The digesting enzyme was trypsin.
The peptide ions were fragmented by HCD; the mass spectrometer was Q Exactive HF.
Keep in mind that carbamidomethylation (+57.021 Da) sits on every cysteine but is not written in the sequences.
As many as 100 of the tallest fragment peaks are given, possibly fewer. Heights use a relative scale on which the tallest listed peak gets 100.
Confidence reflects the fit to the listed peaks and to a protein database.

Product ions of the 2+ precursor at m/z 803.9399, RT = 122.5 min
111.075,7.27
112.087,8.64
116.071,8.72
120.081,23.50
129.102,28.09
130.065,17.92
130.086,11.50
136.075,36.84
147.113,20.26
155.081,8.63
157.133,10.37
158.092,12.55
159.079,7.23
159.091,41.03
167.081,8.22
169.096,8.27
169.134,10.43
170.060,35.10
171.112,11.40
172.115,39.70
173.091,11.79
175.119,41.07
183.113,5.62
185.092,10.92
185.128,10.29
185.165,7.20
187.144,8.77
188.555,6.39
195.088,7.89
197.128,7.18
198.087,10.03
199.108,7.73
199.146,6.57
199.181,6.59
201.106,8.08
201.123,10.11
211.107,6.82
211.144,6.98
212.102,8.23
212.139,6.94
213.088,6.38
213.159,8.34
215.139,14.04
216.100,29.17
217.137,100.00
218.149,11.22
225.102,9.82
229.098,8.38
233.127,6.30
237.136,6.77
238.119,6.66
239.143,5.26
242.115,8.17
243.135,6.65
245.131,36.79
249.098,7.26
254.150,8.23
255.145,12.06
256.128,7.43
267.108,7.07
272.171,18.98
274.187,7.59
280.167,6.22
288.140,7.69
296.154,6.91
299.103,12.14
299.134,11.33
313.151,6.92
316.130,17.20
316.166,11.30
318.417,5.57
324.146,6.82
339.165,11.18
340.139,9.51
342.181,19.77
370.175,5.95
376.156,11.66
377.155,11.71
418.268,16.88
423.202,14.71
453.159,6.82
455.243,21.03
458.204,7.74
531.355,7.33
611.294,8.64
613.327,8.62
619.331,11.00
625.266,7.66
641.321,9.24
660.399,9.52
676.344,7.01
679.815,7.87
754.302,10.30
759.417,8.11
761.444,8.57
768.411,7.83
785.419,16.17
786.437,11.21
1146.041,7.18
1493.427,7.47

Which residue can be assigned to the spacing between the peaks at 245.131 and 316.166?
Delta = 71.035; match: alanine (A) (residue mass 71.037).

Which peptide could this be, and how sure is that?
MLATNTTLTELSLAK, 0.99

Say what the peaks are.
y1-18 129.102
y1-17 130.086
y1 147.113
y2-17 201.123
a2 217.137
y2 218.149
b2 245.131
b3 316.166
y4 418.268
y5 531.355
y6 660.399
y7 761.444

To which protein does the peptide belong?
Flagellar associated protein (CHLRE_09g397993v5, A0A2K3DES5), residues 156 to 170.

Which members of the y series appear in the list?
y1, y2, y4, y5, y6 and y7.

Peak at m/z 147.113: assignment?
Peak m/z 147.113 -> y1: the last residue (K), charge 1+.

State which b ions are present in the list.
b2 and b3.